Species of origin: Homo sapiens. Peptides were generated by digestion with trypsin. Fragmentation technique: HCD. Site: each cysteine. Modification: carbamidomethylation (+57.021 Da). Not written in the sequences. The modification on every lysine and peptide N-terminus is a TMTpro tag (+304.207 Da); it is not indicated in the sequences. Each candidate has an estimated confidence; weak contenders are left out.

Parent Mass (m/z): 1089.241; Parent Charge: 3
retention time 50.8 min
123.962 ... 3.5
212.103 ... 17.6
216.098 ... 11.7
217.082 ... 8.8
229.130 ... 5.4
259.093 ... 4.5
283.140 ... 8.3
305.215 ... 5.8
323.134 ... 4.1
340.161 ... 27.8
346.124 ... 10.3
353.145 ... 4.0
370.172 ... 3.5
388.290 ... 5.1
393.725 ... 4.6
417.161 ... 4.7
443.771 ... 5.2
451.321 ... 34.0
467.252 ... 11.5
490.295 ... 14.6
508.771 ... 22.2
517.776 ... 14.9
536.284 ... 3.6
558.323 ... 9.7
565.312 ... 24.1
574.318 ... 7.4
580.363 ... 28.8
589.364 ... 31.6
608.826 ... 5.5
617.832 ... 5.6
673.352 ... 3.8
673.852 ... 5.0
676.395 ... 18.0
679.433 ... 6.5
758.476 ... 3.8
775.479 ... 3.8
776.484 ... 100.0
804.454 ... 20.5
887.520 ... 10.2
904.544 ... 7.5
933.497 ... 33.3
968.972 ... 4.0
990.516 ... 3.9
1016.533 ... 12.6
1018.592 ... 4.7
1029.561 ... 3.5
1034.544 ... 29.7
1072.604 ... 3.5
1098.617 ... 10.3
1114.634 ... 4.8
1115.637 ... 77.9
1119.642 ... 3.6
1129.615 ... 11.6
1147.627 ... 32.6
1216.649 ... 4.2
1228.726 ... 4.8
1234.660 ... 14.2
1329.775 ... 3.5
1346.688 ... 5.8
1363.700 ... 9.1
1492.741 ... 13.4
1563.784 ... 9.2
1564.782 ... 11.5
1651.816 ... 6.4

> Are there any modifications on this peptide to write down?
Modifications to report: none.

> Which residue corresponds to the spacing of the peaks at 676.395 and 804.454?
Here the gap is 128.059, a match for glutamine (Q) with its residue mass of 128.059.

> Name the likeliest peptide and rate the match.
  GQVSQETLSEEASSQATLPNQPVEK 99%

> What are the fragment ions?
451.321,y1
580.363,y2
679.433,y3
776.484,y4
904.544,y5
1018.592,y6
1115.637,y7
558.323,y7(2+)
1228.726,y8
1329.775,y9
1016.533,y16(2+)
490.295,b2
589.364,b3
676.395,b4
804.454,b5
933.497,b6
1034.544,b7
1147.627,b8
1234.660,b9
1363.700,b10
1492.741,b11
1563.784,b12
758.476,y4-18
887.520,y5-17
443.771,y5-18(2+)
1098.617,y7-17
1129.615,b8-18
1216.649,b9-18
1346.688,b10-17
212.103,internal-PN
216.098,internal-SQ
217.082,internal-SE
259.093,internal-EE
340.161,internal-PNQ
346.124,internal-SEE
417.161,internal-SEEA
536.284,internal-PNQPV
305.215,intact tag
1564.782,b12 13C